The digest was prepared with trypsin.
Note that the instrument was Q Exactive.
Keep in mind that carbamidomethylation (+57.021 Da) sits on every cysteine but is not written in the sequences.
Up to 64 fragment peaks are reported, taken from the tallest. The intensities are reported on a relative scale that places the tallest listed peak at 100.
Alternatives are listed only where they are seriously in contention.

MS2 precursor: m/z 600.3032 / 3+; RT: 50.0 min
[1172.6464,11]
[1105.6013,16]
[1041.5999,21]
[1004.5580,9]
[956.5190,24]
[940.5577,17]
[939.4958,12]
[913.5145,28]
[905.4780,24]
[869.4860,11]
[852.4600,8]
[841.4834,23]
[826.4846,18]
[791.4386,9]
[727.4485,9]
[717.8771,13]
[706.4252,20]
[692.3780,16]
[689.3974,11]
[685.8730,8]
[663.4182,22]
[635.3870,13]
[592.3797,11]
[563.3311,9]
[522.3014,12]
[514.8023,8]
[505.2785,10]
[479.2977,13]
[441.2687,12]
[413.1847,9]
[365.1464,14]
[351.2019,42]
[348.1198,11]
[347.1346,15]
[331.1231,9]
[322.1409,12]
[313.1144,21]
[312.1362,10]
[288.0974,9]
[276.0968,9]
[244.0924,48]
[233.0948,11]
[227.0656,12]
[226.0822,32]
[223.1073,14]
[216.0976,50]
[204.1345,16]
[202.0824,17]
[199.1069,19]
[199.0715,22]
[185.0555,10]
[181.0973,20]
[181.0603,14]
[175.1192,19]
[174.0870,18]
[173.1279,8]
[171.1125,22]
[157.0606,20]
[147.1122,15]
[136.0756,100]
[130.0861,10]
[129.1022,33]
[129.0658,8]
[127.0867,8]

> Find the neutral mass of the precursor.
(m/z − 1.00728) × 3 = 1797.888 Da.

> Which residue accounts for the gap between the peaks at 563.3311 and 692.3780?
The match is glutamate (E): gap 129.0469, residue mass 129.0426.

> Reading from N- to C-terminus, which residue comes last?
Arginine (R).

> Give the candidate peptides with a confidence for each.
NSYPTMTVNVELM(+15.99)KR
Confidence: high

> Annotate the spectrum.
136.08 → imm Y
1041.60 → y9-CH4SO
175.12 → y1
174.09 → a2
202.08 → b2
940.56 → y8-CH4SO
1105.60 → y9
692.38 → y5
347.13 → b3-H2O
365.15 → b3
717.88 → y12++
348.12 → b3-NH3
1172.65 → y10-CH4SO
185.06 → b2-NH3
791.44 → y6
1004.56 → y8
727.45 → y6-CH4SO
563.33 → y4
685.87 → y12-CH4SO++

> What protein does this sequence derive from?
Glucosylceramidase (DPMN_085471, A0A9D4BLY6), residues 234 to 248.